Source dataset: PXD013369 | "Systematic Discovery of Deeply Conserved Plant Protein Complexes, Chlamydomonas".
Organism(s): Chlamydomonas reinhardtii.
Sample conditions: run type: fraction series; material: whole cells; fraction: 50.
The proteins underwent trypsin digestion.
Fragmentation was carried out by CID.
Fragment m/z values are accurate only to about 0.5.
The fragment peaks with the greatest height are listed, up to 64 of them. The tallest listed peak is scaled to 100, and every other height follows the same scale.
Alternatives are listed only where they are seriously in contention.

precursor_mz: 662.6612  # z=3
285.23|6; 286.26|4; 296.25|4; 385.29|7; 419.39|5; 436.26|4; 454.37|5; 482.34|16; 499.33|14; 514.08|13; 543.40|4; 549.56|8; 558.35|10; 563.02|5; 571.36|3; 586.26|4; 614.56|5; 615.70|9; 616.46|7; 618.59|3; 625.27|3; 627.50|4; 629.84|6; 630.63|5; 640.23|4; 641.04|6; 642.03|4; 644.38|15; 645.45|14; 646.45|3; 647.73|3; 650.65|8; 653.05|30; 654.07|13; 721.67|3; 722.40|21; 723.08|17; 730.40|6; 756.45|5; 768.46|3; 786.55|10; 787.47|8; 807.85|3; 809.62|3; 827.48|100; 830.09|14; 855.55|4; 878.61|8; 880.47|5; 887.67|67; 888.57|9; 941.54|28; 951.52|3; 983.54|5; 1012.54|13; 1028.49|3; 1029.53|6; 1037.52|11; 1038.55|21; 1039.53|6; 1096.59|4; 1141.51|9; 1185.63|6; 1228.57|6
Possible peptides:
- LVDSQGRPPGVMGM[Oxidation]WPSR [0.50]
- LVDSQGRPPGVM[Oxidation]GMWPSR [0.40]
Source protein: Alpha-amylase (CHLRE_08g362450v5, A0A2K3DGK5) | Position in protein: 558-575 | Organism: Chlamydomonas reinhardtii
Explained peaks, assuming the first:
482.34: y13(3+)
543.40: b5
558.35: y10-H2O(2+)
615.70: y11(2+)
722.40: y13(2+)
756.45: b7
786.55: y14(2+)
830.09: y15(2+)
880.47: y7
887.67: y16(2+)